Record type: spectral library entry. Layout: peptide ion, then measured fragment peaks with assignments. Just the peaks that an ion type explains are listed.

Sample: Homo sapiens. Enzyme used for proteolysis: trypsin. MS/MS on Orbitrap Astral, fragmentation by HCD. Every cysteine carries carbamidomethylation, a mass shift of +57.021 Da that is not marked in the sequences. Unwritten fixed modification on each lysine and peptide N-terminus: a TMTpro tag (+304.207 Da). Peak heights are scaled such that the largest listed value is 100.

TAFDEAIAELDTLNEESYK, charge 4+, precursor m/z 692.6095
x:120.081; rel:11.9; assignment:Imm-F
x:136.075; rel:27.4; assignment:Imm-Y
x:185.130; rel:8.8; assignment:int AI
x:201.086; rel:23.5; assignment:int EA
x:215.138; rel:8.1; assignment:int TL
x:245.075; rel:33.5; assignment:int DE
x:263.101; rel:13.6; assignment:int FD
x:406.261; rel:28.5; assignment:b1
x:451.319; rel:66.8; assignment:y1
x:477.297; rel:30.1; assignment:b2
x:614.382; rel:11.0; assignment:y2
x:624.366; rel:40.8; assignment:b3
x:644.339; rel:11.2; assignment:y8^2+
x:701.416; rel:49.0; assignment:y3
x:812.444; rel:10.4; assignment:y4-18
x:830.451; rel:40.5; assignment:y4
x:868.434; rel:40.6; assignment:b5
x:939.471; rel:100.0; assignment:b6
x:959.494; rel:13.2; assignment:y5
x:1052.548; rel:15.0; assignment:b7
x:1072.527; rel:11.3; assignment:y16^2+
x:1172.569; rel:8.9; assignment:y18-18^2+
Certainty: 0.99